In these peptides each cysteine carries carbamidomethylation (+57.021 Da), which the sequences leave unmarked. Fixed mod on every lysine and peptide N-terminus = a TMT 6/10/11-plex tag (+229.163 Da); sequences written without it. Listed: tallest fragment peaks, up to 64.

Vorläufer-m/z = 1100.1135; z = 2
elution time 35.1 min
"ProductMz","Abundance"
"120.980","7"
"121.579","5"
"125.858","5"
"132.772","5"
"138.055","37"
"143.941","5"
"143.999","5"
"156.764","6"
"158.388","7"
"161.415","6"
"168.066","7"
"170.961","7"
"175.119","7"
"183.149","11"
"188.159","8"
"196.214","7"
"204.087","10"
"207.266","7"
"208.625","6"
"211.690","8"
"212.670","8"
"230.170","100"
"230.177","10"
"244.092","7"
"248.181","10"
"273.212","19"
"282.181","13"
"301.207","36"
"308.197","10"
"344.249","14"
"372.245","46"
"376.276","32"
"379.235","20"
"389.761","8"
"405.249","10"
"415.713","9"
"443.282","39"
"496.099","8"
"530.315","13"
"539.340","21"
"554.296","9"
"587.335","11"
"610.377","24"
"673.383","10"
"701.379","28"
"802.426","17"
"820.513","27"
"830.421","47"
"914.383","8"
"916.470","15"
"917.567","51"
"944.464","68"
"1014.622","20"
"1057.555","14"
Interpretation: AAASGNENIQPPPLAYK
Confidence in the match: near certain, 99%
Modifications: only the fixed ones
Explained intensity: 75%
Backbone bonds with an ion: 15 of 16
Neutral mass: 2198.212 Da
Residues whose order the peaks leave open: P13-L14
Peak assignments:
  230.170 tag ion
  244.092 internal-NE
  273.212 a1+
  282.181 internal-PLA
  301.207 b1+
  308.197 internal-PPL
  344.249 a2+
  372.245 b2+
  376.276 y1+
  379.235 internal-PPLA
  405.249 internal-PPPL
  443.282 b3+
  530.315 b4+
  539.340 y2+
  587.335 b5+
  610.377 y3+
  673.383 a6+
  701.379 b6+
  802.426 a7+
  820.513 y5+
  830.421 b7+
  916.470 a8+
  917.567 y6+
  944.464 b8+
  1014.622 y7+
  1057.555 b9+

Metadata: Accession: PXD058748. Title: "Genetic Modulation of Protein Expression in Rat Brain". Species: Rattus norvegicus. Recorded for this sample: material: whole brain. Proteins were cut into peptides with trypsin. Which instrument and fragmentation? Orbitrap Fusion and HCD.